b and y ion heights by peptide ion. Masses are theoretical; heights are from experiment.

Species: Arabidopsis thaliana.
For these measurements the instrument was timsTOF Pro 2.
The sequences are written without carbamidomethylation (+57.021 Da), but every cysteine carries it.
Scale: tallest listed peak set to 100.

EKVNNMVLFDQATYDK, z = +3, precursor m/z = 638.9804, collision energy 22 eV
[262.140,18.1] = y2
[408.208,20.4] = b7^2
[464.750,100.0] = b8^2
[526.251,28.1] = y4
[550.767,30.0] = y9^2
[585.299,21.9] = b5
[716.340,36.5] = b6
[725.346,23.1] = y6
[815.408,23.8] = b7
[840.373,13.8] = y7
[987.442,33.5] = y8
[1100.526,42.3] = y9

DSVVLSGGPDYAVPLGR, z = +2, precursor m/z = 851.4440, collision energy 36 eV
[442.277,65.0] = y4
[514.287,66.5] = b5
[601.319,100.0] = b6
[775.446,34.3] = y7
[987.526,58.7] = y9
[1044.547,21.0] = y10
[1090.505,26.6] = b11
[1161.542,44.1] = b12
[1188.601,44.1] = y12
[1260.611,58.7] = b13
[1301.685,39.2] = y13

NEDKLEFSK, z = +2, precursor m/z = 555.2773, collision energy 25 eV
[381.213,32.6] = y3
[487.215,46.0] = b4
[510.256,25.1] = y4
[600.299,100.0] = b5
[623.340,26.0] = y5
[729.341,59.5] = b6
[751.435,44.2] = y6
[866.462,41.4] = y7
[876.410,20.9] = b7
[963.442,38.1] = b8
[995.504,36.3] = y8